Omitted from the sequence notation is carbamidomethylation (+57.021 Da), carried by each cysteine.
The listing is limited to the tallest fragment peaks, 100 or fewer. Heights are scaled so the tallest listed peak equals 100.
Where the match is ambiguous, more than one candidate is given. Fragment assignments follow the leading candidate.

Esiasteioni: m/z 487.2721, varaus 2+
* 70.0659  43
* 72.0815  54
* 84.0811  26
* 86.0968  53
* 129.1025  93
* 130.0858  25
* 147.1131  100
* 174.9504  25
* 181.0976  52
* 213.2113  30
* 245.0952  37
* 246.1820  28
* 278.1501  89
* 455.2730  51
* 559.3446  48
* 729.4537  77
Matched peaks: 147.1131 = y1, 246.1820 = y2, 559.3446 = y5, 729.4537 = y7, 245.0952 = b2, 129.1025 = y1-H2O, 130.0858 = y1-NH3, 181.0976 = b2-CH4SO, 455.2730 = parent-CH4SO++, 70.0659 = immonium P, 72.0815 = immonium V, 84.0811 = immonium K-NH3, 86.0968 = immonium L/I
Possible sequences:
1) M[+15.9949]PAVAELVK: 99%
PTMs: oxidation on M1
Monoisotopic mass: 972.5314 Da
Error: -1.8 ppm
Intensity explained: 83%
Cleavages seen: 4 of 8
Order not fixed by the main ion series: M1-P2, A3-V4, A5-L7

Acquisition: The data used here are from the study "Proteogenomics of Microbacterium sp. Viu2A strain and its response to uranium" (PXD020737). Derived from Microbacterium sp. Experimental condition: strain: Viu2A. Peptides were generated by digestion with trypsin. Analysis was carried out on Q Exactive HF.